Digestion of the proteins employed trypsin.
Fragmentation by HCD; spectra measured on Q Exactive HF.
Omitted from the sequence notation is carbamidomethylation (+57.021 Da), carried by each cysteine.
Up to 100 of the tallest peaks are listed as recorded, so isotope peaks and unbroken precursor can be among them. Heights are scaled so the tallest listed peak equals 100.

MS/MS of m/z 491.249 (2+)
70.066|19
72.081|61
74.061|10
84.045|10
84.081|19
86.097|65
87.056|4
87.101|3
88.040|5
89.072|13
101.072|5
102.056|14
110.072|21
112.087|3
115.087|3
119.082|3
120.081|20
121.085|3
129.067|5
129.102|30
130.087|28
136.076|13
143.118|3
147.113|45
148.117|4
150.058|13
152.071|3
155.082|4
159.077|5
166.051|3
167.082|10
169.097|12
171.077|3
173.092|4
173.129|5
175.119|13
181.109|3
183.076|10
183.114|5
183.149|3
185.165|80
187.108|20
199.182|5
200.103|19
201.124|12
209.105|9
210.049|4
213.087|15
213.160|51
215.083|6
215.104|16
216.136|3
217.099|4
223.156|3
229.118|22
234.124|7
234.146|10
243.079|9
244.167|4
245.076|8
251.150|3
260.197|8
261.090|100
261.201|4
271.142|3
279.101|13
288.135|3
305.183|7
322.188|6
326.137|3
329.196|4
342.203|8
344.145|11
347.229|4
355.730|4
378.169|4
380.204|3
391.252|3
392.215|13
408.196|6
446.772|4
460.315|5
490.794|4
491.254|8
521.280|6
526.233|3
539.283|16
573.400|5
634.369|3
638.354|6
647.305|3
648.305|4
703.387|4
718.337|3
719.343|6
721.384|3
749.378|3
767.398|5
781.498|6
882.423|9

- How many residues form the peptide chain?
  It has 9 residues.

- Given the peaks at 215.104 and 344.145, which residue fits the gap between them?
  The step is 129.041; glutamate (E) has residue mass 129.043 and matches it.

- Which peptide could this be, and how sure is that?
  VDEVFSASK, 0.99

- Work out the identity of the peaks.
  y1 (147.113); y2 (234.146); y3 (305.183); y4 (392.215); y5 (539.283); y6 (638.354); y7 (767.398); y8 (882.423); b2 (215.104); b3 (344.145); y1-18 (129.102); y1-17 (130.087); y2-18 (216.136); y5-18 (521.280); y7-18 (749.378); b3-18 (326.137); a2 (187.108); imm V (72.081); imm E-18 (84.045); imm K-17 (84.081); imm D (88.040); imm E (102.056); imm F (120.081); imm F M+1 (121.085); y1 M+1 (148.117)
Probable co-eluting peptide: AQAHILSIK, 2+, precursor 490.80. Ions: b2 (200.103); y2 (260.197); b3 (271.142); y3 (347.229); y4 (460.315); y5 (573.400); b6 (634.369); y7 (781.498)